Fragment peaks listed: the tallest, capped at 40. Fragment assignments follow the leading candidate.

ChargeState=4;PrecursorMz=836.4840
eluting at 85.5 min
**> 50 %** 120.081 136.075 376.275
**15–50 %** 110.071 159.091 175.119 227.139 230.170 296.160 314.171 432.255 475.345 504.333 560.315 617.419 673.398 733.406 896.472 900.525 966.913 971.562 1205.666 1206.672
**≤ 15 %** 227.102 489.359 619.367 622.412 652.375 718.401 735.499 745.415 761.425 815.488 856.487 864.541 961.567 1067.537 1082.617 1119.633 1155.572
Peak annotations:
ion	m/z
y1 +K(+229.16)	376.275
y2 +V	475.345
y3 +F	622.412
y4 +L	735.499
y5 +E	864.541
y19+++	966.913
b2 +(+42.01)-AL	227.139
b3 +S	314.171
b3-H2O	296.160
Imm-F	120.081
intact tag	230.170
First choice: (+42.01)-ALSMPLNGLK(+229.16)EEDK(+229.16)EPLIELFVK(+229.16) - probable, 90%
Monoisotopic mass: 3341.9129 Da; Error: -1.8 ppm; Backbone bonds with an ion: 8 of 22; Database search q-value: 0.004; Source protein: Chloride intracellular channel protein 4 (Clic4, Q9QYB1); Species: Mus musculus

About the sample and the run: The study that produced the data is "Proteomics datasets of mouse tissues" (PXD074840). Organism: Mus musculus. The sample: strain: C57BL/6N; sex: male and female mixed in TMT set. Proteins were subjected to digestion with trypsin. The instrument in this experiment was Orbitrap Exploris 240; ions were fragmented by HCD.